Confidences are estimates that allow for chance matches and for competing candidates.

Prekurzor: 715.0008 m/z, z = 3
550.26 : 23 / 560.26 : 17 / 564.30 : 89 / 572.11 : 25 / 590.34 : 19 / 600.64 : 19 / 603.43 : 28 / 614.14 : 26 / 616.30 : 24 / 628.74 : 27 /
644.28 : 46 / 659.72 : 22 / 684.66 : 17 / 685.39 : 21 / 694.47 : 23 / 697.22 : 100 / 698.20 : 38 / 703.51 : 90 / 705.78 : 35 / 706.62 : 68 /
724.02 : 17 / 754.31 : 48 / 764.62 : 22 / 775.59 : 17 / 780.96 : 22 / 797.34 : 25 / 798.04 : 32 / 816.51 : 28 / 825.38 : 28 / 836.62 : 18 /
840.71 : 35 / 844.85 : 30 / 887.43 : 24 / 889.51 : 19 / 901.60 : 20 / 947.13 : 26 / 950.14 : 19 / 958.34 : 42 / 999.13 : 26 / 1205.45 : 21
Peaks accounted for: [(550.26, "y5+"), (697.22, "y6+"), (825.38, "y7+"), (764.62, "y13++"), (616.30, "b5+"), (1205.45, "b10+"), (603.43, "b10++"), (659.72, "b11++"), (724.02, "b12++"), (797.34, "b13++"), (840.71, "b14++"), (999.13, "b17++"), (889.51, "b15-H2O++"), (685.39, "a6+"), (698.20, "y6+ 13C")]
Leading candidate: WGIMQPEEYAIQFSDSNK
Probability: 90%
Also possible: -
Modifications: none
Precursor mass error: +3.6 ppm
Neutral mass: 2141.981 Da

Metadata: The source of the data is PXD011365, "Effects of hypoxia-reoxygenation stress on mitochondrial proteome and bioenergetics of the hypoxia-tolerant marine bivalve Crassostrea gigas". The biological source of the sample is Magallana gigas. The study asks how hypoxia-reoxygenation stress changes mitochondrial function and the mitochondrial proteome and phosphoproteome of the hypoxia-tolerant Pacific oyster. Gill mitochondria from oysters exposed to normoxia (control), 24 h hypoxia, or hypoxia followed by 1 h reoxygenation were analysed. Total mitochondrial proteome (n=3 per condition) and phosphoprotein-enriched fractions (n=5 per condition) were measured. Conditions of this sample: material: gill mitochondria; extract: phosphoprotein-enriched mitochondrial proteins. The digesting enzyme was trypsin. Fragment masses are of low resolution, good to about 0.5 m/z.